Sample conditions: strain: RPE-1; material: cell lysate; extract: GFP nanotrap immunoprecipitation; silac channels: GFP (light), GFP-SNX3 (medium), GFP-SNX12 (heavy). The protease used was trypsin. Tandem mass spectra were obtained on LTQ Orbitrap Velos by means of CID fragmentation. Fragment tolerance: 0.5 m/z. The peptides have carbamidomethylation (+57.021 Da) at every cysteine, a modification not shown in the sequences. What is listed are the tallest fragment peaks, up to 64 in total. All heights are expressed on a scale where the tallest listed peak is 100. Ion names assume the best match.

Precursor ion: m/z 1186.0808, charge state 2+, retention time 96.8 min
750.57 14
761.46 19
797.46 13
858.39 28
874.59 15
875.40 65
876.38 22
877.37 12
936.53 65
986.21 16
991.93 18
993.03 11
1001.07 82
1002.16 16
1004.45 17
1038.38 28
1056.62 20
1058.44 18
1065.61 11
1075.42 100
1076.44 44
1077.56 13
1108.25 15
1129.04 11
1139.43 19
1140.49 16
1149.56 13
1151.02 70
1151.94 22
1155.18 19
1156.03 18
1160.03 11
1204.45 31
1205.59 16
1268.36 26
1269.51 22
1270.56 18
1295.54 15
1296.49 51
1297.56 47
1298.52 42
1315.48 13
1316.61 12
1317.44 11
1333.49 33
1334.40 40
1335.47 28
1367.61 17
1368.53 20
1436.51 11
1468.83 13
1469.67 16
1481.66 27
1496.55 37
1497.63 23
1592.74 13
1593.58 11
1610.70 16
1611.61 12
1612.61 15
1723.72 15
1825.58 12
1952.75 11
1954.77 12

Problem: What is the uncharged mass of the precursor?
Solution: 2370.147 Da, calculated as (m/z − 1.00728) × 2.

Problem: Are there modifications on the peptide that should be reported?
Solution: Yes. On the peptide: a heavy SILAC label on R8 and a heavy SILAC label on R19.

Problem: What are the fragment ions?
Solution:
858.39 y7-NH3
875.40 y7
876.38 y7 iso1
936.53 y15^2
1001.07 y16^2
1004.45 y8
1038.38 b8
1065.61 y17^2
1075.42 y9
1076.44 y9 iso1
1139.43 a9
1204.45 y10
1205.59 y10 iso1
1296.49 b10
1297.56 b10 iso1
1315.48 y11-H2O
1316.61 y11-H2O iso1
1333.49 y11
1367.61 b11
1496.55 b12
1497.63 b12 iso1
1610.70 b13
1611.61 b13 iso1
1723.72 y14-NH3
1952.75 b16

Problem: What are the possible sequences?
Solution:
1) LQEEMLQR[+10.0083]EEAENTLQSFR[+10.0083], confident